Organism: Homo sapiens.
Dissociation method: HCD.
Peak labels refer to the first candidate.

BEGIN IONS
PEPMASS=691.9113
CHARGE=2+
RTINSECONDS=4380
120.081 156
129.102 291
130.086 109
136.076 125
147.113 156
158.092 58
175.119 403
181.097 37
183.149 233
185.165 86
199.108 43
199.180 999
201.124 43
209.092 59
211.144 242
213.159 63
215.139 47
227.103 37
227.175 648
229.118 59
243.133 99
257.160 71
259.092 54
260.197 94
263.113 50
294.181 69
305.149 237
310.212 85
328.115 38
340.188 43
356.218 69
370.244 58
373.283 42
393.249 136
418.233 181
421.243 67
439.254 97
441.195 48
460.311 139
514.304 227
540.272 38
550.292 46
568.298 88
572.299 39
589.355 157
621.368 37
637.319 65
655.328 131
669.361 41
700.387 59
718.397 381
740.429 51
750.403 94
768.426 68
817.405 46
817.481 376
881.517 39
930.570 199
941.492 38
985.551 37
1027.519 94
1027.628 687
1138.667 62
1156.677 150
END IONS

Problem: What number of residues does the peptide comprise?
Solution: The peptide is 12 residues long.

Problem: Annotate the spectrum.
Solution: {"y1 +K": 147.113, "y2 +L": 260.197, "y3 +L": 373.283, "y4 +S": 460.311, "y5 +E": 589.355, "y6 +E": 718.397, "y9^2 +PLV": 514.304, "b2 +LL": 227.175, "b3 +E": 356.218, "y1-H2O": 129.102, "y1-NH3": 130.086, "y6-H2O": 700.387, "a2": 199.180, "internal PLV": 310.212, "internal LEP": 340.188, "internal EPLV": 439.254, "internal PLVEE": 568.298, "internal PLVEES": 655.328}

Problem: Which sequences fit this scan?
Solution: LLEPLVEESLLK (confidence 99%)